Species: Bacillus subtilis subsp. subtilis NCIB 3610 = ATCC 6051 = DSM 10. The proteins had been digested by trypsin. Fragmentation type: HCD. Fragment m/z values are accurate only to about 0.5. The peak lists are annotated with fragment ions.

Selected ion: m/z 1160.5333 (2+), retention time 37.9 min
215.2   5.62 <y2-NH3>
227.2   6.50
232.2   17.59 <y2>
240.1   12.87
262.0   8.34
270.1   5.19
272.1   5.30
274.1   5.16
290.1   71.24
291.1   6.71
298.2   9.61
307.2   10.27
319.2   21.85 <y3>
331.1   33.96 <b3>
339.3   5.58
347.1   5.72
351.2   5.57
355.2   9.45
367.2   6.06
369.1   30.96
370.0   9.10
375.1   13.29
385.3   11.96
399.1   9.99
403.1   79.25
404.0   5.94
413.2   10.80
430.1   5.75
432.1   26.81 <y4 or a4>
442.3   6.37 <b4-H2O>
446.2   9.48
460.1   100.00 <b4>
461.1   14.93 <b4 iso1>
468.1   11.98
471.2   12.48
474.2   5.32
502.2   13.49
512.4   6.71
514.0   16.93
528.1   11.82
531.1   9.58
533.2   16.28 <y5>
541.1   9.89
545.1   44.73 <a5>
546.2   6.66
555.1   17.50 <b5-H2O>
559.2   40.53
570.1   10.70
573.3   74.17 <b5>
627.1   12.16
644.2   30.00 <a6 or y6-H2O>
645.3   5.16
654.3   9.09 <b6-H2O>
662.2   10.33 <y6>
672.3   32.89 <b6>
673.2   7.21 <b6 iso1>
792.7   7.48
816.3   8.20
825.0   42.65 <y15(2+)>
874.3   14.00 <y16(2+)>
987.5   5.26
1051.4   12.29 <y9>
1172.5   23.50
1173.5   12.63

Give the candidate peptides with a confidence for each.
1) GIC[Carbamidomethyl]EIVPEADGQNQM[Oxidation]ETLSGR (0.99)